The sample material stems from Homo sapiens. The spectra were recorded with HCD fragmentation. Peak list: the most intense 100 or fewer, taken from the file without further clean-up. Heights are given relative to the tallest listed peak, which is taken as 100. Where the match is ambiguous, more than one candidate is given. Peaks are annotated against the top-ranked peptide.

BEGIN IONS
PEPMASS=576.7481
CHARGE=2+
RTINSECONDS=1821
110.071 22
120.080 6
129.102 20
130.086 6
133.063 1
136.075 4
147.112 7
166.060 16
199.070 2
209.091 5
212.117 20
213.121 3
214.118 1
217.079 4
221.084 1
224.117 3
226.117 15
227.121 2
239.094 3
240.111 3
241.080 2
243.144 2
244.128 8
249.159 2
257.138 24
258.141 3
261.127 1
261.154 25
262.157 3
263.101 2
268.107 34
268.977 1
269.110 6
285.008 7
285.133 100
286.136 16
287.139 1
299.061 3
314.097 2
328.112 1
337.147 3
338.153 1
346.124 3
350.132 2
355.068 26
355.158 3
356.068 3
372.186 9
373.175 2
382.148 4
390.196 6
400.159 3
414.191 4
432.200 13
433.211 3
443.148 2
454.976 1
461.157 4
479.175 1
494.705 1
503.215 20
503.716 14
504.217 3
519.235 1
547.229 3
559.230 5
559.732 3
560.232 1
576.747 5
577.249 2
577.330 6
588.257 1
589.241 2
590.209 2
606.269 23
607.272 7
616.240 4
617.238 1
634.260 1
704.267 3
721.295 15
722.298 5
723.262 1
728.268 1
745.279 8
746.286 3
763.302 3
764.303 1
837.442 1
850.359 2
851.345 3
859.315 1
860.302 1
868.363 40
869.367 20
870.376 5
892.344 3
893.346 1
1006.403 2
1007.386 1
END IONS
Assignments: y1 +K 147.112, y2 +N 261.154, y3 +E 390.196, y4 +E 519.235, y5 +S 606.269, y6 +D 721.295, y7 +F 868.363, y8²⁺ +H 503.215, b2 +FH 285.133, b3 +F 432.200, b4 +D 547.229, b5 +S 634.260, b6 +E 763.302, b7 +E 892.344, y1-H2O 129.102, y1-NH3 130.086, y2-H2O 243.144, y2-NH3 244.128, y3-H2O 372.186, y5-H2O 588.257, y5-NH3 589.241, y6-NH3 704.267, y7-H2O 850.359, y8-NH3²⁺ 494.705, b3-H2O 414.191, a2 257.138, p²⁺ 576.747, int SE-H2O 199.070, int SE 217.079, int FD 263.101, int SEE-H2O 328.112, int SEE 346.124, int FDS 350.132, int HFD 400.159, int FDSE 479.175, immonium H 110.071, immonium F 120.080, a2 isotope 258.141, y2 isotope 262.157, b2 isotope 286.136, b2 2nd isotope 287.139, y8²⁺ isotope 503.716, y8²⁺ 2nd isotope 504.217, p²⁺ isotope 577.249, y5 isotope 607.272, y6 isotope 722.298, b6 isotope 764.303, y7 isotope 869.367, y7 2nd isotope 870.376, b7 isotope 893.346
Top candidate: FHFDSEENK (99%)
Modifications: none | Molecular formula: C51H69N13O18 | Calculated mass: 1151.4884 Da | Precursor mass error: -5.8 ppm | Explained intensity: 67% | Bond coverage: 8 of 8 | Protein match: Transmembrane 4 L6 family member 20 (TM4SF20, Q53R12) | Location: 175-183 | Order not fixed by the main ion series: none